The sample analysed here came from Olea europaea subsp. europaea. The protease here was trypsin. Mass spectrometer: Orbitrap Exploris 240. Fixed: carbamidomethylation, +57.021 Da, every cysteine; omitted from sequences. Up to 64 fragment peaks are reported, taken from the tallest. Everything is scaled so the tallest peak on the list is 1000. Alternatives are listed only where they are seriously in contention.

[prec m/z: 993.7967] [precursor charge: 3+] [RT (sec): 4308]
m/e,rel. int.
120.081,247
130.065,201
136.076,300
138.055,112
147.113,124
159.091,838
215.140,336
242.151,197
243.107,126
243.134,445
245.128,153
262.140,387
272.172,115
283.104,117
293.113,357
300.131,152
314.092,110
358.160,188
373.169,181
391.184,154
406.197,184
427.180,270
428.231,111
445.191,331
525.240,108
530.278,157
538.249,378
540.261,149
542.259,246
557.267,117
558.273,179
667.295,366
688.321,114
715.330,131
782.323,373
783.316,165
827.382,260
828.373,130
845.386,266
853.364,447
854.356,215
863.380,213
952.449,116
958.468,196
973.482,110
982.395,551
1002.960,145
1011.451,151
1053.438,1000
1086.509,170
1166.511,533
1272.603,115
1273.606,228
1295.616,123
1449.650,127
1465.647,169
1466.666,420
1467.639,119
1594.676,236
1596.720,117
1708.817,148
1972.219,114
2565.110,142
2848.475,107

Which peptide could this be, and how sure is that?
IEDSIESAIQWLEGNQLAEADEFEDK
Match confidence: 99%
Other contenders: none close

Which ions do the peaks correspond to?
120.081  Imm-F
147.113  y1
159.091  Imm-W
215.140  a2
242.151  internal-IQ
243.107  internal-NQ
243.134  b2
262.140  y2
300.131  internal-GNQ
358.160  b3
373.169  y3-18
391.184  y3
427.180  y7^2
428.231  internal-IQW
445.191  b4
530.278  a5
538.249  y4
540.261  b5-18
557.267  internal-QWLE
558.273  b5
667.295  y5
782.323  y6
827.382  b8-18
845.386  b8
853.364  y7
958.468  b9
982.395  y8
1002.960  y17-17^2
1011.451  y17^2
1053.438  y9
1166.511  y10
1272.603  b11
1465.647  y13
1594.676  y14

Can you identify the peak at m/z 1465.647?
The signal at m/z 1465.647 corresponds to y13, namely the last 13 residues (GNQLAEADEFEDK), charge 1+.

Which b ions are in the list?
b2, b3, b4, b5, b8, b9 and b11.

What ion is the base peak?
m/z 1053.438 represents y9, namely the last 9 residues (AEADEFEDK), charge 1+.